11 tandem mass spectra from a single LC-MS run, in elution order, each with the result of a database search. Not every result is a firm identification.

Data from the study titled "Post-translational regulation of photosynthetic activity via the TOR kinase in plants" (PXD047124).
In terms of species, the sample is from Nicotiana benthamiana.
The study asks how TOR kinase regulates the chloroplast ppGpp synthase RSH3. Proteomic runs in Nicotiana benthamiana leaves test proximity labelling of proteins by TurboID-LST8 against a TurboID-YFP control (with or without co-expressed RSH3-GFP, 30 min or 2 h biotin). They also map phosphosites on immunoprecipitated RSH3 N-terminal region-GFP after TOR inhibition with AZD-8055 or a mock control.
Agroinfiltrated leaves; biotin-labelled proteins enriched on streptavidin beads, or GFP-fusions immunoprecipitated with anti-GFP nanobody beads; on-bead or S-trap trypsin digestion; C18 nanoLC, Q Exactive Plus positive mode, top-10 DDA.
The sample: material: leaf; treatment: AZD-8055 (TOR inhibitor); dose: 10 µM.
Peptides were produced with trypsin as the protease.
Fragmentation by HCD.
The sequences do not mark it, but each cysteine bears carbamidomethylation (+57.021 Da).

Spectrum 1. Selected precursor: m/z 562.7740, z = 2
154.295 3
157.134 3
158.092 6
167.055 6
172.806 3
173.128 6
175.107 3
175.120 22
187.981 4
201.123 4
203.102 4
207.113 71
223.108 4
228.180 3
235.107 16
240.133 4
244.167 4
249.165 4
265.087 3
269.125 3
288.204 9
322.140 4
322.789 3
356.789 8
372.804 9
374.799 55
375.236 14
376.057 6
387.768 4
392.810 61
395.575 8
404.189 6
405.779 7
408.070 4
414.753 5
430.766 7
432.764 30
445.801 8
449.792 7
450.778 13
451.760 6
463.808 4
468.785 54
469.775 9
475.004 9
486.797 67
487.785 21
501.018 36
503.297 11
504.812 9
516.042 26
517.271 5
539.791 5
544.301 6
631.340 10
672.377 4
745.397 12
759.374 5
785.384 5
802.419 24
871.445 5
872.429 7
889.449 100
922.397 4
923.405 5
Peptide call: AYSGNQQSLR picked at isotope +1
Confidence: 0.90
Not ruled out: none close
Monoisotopic mass: 1122.5418 Da | Bond coverage: 7 of 9 | Order taken from the database: A1-Y2, N5-Q6
Marked peaks: 889.449 (y8), 207.113 (a2), 802.419 (y7), 175.120 (y1), 235.107 (b2), 375.236 (y3), 745.397 (y6), 503.297 (y4), 288.204 (y2), 872.429 (y8-NH3), 158.092 (y1-NH3), 785.384 (y7-NH3), 871.445 (y8-H2O), 322.140 (b3)

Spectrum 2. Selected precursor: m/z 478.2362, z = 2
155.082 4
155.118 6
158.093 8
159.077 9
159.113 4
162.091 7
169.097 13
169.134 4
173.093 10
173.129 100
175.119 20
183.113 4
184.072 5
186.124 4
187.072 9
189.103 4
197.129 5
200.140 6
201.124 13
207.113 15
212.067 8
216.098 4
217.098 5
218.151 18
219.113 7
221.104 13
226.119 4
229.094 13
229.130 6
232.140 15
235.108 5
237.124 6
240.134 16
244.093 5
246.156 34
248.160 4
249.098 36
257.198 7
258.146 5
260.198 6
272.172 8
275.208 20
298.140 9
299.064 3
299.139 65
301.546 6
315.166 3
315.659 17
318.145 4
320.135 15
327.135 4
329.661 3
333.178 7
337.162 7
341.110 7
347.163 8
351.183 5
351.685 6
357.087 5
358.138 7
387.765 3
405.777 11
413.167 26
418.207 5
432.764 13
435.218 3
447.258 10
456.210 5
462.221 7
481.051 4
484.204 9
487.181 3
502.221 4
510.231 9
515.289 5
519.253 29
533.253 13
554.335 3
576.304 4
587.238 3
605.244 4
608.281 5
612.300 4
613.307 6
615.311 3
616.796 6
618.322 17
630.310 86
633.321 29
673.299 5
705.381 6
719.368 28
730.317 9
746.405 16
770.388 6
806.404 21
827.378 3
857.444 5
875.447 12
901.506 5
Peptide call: FSTVTNER picked at isotope +2
Confidence: 0.90
Not ruled out: none close
Monoisotopic mass: 952.4614 Da | Bond coverage: 6 of 7 | Order taken from the database: N6-E7
Marked peaks: 519.253 (y4), 719.368 (y6), 806.404 (y7), 175.119 (y1), 618.322 (y5), 207.113 (a2), 158.093 (y1-NH3), 351.685 (y6-H2O++ isotope), 351.183 (y6-H2O++), 235.108 (b2), 217.098 (b2-H2O), 418.207 (y3), 318.145 (b3-H2O), 502.221 (y4-NH3)

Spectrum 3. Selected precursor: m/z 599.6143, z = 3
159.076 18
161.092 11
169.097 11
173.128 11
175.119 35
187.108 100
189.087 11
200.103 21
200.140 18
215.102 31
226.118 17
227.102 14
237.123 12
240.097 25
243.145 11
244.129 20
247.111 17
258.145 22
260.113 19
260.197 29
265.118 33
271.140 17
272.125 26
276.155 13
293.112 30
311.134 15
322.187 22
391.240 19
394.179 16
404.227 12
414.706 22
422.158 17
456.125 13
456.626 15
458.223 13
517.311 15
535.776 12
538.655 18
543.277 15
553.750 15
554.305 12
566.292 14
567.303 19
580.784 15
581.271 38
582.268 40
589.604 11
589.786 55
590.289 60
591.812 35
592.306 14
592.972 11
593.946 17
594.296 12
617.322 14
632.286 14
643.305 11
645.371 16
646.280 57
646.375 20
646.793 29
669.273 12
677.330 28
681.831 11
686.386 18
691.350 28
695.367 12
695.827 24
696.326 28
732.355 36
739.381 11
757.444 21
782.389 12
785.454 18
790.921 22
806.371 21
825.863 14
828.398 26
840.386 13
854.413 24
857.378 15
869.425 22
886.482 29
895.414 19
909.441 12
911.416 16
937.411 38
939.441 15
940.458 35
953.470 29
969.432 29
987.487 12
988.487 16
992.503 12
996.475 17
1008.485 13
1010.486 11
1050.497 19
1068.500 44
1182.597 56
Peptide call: KGYAE[Methyl]NYEHGQVMEK
Confidence: 0.65
Not ruled out: K[Methyl]GYAENYEHGQVMEK [0.20]
Marked peaks for the first candidate: 646.280 (b11++), 582.268 (b10++), 969.432 (b8), 691.350 (y6), 696.326 (b12++ isotope), 677.330 (b6), 828.398 (y7), 695.827 (b12++), 414.706 (y7++), 258.145 (y2-H2O), 806.371 (y13++), 593.946 (precursor-NH3+++), 553.750 (b9++), 939.441 (y8-H2O), 825.863 (b14++), 840.386 (b7), 276.155 (y2), 169.097 (b2-NH3)

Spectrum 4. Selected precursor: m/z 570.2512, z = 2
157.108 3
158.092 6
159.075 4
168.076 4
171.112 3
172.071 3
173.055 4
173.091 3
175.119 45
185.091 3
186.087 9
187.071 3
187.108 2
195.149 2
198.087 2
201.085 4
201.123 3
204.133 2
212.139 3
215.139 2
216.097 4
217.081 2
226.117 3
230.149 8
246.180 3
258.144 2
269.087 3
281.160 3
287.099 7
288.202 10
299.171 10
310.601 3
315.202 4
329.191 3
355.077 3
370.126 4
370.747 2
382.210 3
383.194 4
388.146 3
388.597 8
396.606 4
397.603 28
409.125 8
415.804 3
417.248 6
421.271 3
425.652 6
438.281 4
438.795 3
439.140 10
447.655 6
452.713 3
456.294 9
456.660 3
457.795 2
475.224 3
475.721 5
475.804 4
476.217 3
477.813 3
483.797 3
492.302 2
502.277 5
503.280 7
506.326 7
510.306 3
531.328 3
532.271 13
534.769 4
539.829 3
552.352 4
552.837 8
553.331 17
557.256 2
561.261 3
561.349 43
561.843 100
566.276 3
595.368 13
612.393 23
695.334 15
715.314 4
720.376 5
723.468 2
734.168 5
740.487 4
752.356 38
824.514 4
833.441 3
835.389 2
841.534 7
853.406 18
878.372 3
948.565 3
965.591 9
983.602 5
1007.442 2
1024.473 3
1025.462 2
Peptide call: N[Deamidated]GNTGYDEIR
Confidence: 0.95
Not ruled out: none close
Monoisotopic mass: 1138.4891 Da | Bond coverage: 9 of 9 | Order taken from the database: none
Marked peaks: 175.119 (y1), 752.356 (y6), 853.406 (y7), 695.334 (y5), 532.271 (y4), 288.202 (y2), 287.099 (b3), 417.248 (y3), 158.092 (y1-NH3), 173.055 (b2), 1024.473 (y9), 269.087 (b3-H2O), 157.108 (y1-H2O), 475.224 (y8-H2O++), 388.146 (b4), 835.389 (y7-H2O), 1007.442 (y9-NH3)

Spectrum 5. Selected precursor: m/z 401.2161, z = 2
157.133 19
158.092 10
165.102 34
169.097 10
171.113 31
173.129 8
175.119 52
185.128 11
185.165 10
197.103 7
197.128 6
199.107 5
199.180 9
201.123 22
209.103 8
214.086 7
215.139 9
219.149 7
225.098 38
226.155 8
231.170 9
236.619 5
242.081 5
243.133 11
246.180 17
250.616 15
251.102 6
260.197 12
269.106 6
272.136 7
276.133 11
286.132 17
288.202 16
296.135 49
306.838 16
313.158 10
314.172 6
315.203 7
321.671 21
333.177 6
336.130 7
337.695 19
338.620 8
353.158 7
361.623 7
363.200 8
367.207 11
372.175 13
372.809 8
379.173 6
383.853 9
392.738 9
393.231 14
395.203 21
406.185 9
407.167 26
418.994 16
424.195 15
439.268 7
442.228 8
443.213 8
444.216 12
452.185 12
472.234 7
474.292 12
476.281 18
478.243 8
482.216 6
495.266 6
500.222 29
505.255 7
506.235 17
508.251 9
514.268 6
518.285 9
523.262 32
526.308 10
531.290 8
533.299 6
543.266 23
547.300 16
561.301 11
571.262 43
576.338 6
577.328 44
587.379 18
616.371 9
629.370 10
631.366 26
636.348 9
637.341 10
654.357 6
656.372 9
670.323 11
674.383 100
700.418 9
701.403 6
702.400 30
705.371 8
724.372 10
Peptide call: FQSHAVL
Confidence: 0.70
Not ruled out: none close
Marked peaks: 571.262 (b5), 500.222 (b4), 543.266 (a5), 286.132 (b5++), 250.616 (b4++), 276.133 (b2), 670.323 (b6), 526.308 (y5), 637.341 (y6-NH3), 231.170 (y2), 636.348 (y6-H2O), 439.268 (y4), 654.357 (y6), 482.216 (b4-H2O)

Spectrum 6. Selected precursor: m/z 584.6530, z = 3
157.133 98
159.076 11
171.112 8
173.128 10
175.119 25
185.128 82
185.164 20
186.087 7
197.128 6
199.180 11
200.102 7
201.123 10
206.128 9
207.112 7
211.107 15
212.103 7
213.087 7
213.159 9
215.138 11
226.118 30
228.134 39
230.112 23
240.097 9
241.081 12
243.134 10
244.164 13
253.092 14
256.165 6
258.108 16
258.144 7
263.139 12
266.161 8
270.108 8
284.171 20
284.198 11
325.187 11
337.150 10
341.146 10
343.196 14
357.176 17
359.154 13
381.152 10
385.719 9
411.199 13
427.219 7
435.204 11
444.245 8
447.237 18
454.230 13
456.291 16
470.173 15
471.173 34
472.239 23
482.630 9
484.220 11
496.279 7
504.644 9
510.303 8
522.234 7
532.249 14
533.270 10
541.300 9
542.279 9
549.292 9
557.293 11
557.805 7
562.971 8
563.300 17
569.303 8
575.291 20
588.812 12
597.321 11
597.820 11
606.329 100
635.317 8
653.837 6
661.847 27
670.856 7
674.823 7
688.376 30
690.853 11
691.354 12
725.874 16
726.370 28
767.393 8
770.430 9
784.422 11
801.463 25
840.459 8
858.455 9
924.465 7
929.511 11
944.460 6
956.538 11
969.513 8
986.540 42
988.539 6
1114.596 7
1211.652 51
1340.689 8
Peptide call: ALVQEPQGQLLQYHK
Confidence: 0.99
Not ruled out: none close
Monoisotopic mass: 1750.9366 Da | Bond coverage: 12 of 14 | Order taken from the database: A1-L2, H14-K15
Marked peaks: 606.329 (y10++), 157.133 (a2), 185.128 (b2), 1211.652 (y10), 986.540 (y8), 228.134 (int(VQ)), 688.376 (y5), 226.118 (int(PQ)), 726.370 (y12-NH3++), 661.847 (y11-H2O++), 801.463 (y6), 230.112 (int(QE-CO)), 185.164 (int(LV-CO)), 284.171 (y2), 575.291 (y4), 447.237 (y3), 357.176 (int(VQE)), 725.874 (y12-H2O++), 258.108 (int(QE)), 454.230 (int(VQEP)), 411.199 (int(PQGQ)), 929.511 (y7), 284.198 (b3), 597.820 (y10-NH3++), 784.422 (y13++), 240.097 (int(QE-H2O)), 549.292 (y9-NH3++), 213.159 (int(LV)), 541.300 (b5), 1340.689 (y11), 969.513 (y8-NH3), 266.161 (y2-H2O), 557.805 (y9++), 1114.596 (y9), 670.856 (y11++), 186.087 (int(QG))

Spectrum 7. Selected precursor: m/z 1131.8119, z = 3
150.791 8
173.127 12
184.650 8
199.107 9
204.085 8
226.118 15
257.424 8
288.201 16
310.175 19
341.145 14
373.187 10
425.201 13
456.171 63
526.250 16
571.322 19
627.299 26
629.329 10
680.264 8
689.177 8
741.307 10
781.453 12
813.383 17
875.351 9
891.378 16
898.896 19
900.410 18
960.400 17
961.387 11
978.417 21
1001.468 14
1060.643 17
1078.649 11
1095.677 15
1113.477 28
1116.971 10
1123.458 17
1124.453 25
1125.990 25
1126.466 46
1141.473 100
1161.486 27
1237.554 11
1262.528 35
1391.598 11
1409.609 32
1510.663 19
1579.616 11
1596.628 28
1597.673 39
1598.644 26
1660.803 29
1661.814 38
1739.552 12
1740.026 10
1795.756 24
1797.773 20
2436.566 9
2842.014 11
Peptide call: QRCPDAYSYPQDDPTSTFTCTSWTTDYK picked at isotope +2
Confidence: 0.99
Not ruled out: none close
Monoisotopic mass: 3390.4081 Da | Bond coverage: 17 of 27 | Order taken from the database: Q1-Y7, P10-D12, P14-T15, Y27-K28
Marked peaks: 1141.473 (b9), 456.171 (int(PQDD)), 1597.673 (y13), 1262.528 (y10), 1409.609 (y11), 1596.628 (b13), 1113.477 (a9), 1161.486 (y9), 627.299 (y5), 1124.453 (b9-NH3), 1125.990 (y19++), 1795.756 (y15), 978.417 (b8), 310.175 (y2), 1510.663 (y12), 900.410 (y7), 960.400 (b8-H2O), 1123.458 (b9-H2O), 813.383 (y6), 891.378 (b7), 526.250 (y4), 226.118 (int(PQ)), 341.145 (int(PQD)), 1001.468 (y8), 425.201 (y3), 1391.598 (y11-H2O), 1579.616 (b13-NH3), 961.387 (b8-NH3), 741.307 (b12++), 1116.971 (y19-H2O++), 199.107 (int(PT))

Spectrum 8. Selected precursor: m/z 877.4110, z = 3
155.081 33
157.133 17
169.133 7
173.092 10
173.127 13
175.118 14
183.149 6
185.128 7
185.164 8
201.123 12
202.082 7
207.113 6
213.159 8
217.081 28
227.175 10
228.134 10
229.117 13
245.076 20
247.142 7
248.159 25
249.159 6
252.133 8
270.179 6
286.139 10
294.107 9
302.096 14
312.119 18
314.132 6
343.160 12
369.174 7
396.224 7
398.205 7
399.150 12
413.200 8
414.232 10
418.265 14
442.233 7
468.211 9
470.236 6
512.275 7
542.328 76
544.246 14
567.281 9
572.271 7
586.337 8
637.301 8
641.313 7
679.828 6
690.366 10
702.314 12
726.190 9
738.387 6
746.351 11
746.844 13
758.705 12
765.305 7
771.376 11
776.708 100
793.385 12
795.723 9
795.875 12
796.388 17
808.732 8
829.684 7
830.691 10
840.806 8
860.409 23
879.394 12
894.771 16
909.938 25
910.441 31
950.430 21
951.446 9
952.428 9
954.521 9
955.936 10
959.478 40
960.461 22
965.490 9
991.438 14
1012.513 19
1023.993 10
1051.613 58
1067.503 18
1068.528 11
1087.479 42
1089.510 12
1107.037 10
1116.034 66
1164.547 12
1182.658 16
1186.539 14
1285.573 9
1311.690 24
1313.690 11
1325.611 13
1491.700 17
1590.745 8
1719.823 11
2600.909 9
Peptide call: DEGPPSEVVEVSAFVHACEGDAVTK picked at isotope +1
Confidence: 0.99
Not ruled out: none close
Monoisotopic mass: 2628.2014 Da | Bond coverage: 17 of 24 | Order taken from the database: D1-E2, S12-F14, E19-D21, A22-V23, T24-K25
Marked peaks: 776.708 (y22+++), 1116.034 (y21++), 1087.479 (y10), 959.478 (y18++), 910.441 (y17++ isotope), 217.081 (a2), 248.159 (y2), 909.938 (y17++), 860.409 (y16++), 950.430 (y9), 245.076 (b2), 1067.503 (y20++), 1491.700 (y14), 302.096 (b3), 1186.539 (y11), 544.246 (y10++), 418.265 (y4), 795.875 (y15++), 201.123 (y4-NH3++), 1164.547 (y22++), 399.150 (b4), 879.394 (y8), 343.160 (int(GDAV)), 746.351 (y14++), 1719.823 (y16), 1023.993 (y19++), 1107.037 (y21-H2O++), 286.139 (int(DAV)), 955.936 (b18++), 252.133 (int(GPP)), 1590.745 (y15), 413.200 (int(PSEV)), 641.313 (int(PSEVVE)), 314.132 (int(PSE))

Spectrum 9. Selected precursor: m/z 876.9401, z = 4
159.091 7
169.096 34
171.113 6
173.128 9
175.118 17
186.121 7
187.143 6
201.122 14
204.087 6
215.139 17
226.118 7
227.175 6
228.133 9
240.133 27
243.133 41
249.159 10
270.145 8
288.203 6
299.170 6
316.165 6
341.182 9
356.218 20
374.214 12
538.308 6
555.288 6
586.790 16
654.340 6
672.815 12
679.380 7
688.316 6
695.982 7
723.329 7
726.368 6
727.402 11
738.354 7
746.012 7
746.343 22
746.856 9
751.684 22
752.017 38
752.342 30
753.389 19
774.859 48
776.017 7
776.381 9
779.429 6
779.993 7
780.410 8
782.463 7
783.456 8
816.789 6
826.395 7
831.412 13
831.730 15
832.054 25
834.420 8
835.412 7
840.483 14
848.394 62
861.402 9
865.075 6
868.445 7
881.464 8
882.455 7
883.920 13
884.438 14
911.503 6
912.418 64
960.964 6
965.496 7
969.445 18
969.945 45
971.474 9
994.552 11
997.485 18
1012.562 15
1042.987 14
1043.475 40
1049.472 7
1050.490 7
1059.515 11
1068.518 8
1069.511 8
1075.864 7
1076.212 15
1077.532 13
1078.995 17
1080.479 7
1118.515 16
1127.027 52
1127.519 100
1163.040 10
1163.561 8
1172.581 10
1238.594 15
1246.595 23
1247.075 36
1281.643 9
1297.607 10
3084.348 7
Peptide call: IEIVGTNIATPAAPAFN[Deamidated]GAFGFGDTNGGPRTDQAR
Confidence: 0.90
Not ruled out: none close
Monoisotopic mass: 3503.7070 Da | Bond coverage: 20 of 34 | Order taken from the database: I1-E2, V4-N7, P11-A12, G23-D24, T25-D32, Q33-A34
Marked peaks: 1127.519 (y22++), 912.418 (y18++), 848.394 (y16++), 774.859 (y15++), 969.945 (y19++), 243.133 (b2), 1043.475 (y20++), 752.017 (y22+++), 1247.075 (y25++), 169.096 (int(PA)), 240.133 (int(PAA)), 746.343 (y14++), 356.218 (b3), 215.139 (a2), 1078.995 (y21++), 175.118 (y1), 586.790 (y11++), 1118.515 (y22-H2O++), 831.730 (y25+++), 1012.562 (b10), 840.483 (b8), 883.920 (y17++), 374.214 (y3), 672.815 (y13++), 727.402 (b7), 994.552 (b10-H2O), 1297.607 (y26++), 1163.040 (y23++), 1172.581 (y11), 228.133 (int(NI)), 341.182 (int(ATPA)), 270.145 (int(ATP)), 882.455 (y8-H2O), 1050.490 (y32+++), 695.982 (y20+++), 316.165 (int(PAF)), 911.503 (b9), 299.170 (int(NIA))

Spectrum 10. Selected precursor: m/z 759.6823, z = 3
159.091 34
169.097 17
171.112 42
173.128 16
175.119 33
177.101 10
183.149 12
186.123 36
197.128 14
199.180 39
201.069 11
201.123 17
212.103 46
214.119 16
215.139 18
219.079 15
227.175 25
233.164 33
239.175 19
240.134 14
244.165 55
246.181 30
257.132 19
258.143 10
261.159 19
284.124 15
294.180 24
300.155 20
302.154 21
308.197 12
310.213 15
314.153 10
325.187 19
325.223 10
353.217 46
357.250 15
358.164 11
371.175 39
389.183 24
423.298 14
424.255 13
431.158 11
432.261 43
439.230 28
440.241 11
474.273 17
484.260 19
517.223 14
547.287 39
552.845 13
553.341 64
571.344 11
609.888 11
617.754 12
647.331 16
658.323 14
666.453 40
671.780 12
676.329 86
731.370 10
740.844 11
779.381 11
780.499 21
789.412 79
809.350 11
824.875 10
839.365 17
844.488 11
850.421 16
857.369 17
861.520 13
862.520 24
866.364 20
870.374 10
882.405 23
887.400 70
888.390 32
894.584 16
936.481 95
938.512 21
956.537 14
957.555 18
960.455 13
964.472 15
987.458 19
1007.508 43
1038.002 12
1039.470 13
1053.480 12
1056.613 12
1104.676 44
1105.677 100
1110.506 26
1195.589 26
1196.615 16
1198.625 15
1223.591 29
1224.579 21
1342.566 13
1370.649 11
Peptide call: GLMSLPADGSESTAFIEDWVK with an aluminium ion in place of three protons (+23.958 Da) (unlocalised)
Confidence: 0.90
Not ruled out: none close
Marked peaks: 936.481 (y7), 676.329 (y5), 789.412 (y6), 432.261 (y3), 171.112 (b2), 547.287 (y4), 371.175 (b4-H2O), 159.091 (imm W), 888.390 (y16++), 246.181 (y2), 1110.506 (y20++), 1195.589 (y10), 389.183 (b4), 302.154 (b3), 866.364 (b9), 484.260 (b5-H2O), 658.323 (y5-H2O), 809.350 (b8), 431.158 (int(EDW))

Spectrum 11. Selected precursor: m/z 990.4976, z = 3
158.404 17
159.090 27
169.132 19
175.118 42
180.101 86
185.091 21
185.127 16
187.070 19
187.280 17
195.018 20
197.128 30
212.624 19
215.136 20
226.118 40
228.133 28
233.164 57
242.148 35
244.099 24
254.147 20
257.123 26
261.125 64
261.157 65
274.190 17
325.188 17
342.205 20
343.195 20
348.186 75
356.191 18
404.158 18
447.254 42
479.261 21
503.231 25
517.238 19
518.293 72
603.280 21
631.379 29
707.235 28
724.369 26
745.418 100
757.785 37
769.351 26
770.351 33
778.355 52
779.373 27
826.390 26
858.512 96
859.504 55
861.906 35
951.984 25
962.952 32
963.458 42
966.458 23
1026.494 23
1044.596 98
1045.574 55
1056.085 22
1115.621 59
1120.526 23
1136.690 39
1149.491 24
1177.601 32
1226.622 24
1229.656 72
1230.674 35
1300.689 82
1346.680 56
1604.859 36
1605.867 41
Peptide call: IM[Oxidation]QQVDEDHTLTQLANAWLNLAVGGSK picked at isotope +1
Confidence: 0.99
Not ruled out: none close
Monoisotopic mass: 2967.4760 Da | Bond coverage: 13 of 26 | Order taken from the database: I1-M2, V5-Q13, G24-K27
Marked peaks: 745.418 (y8), 1044.596 (y10), 858.512 (y9), 1300.689 (y13), 348.186 (y4), 1229.656 (y12), 518.293 (y6), 261.125 (b2), 1115.621 (y11), 778.355 (b13++), 963.458 (b17++ isotope), 447.254 (y5), 861.906 (b15-NH3++), 242.148 (int(QL)), 962.952 (b17++), 197.128 (b2-CH4SO), 631.379 (y7), 228.133 (int(QV)), 159.090 (imm W), 257.123 (int(QQ)), 826.390 (b14-NH3++), 769.351 (b13-H2O++), 1226.622 (y23++), 215.136 (int(TL)), 343.195 (int(LTQ)), 517.238 (b4), 404.158 (int(M[Oxidation]QQ)), 356.191 (int(QQV)), 325.188 (b3-CH4SO), 185.127 (int(LA))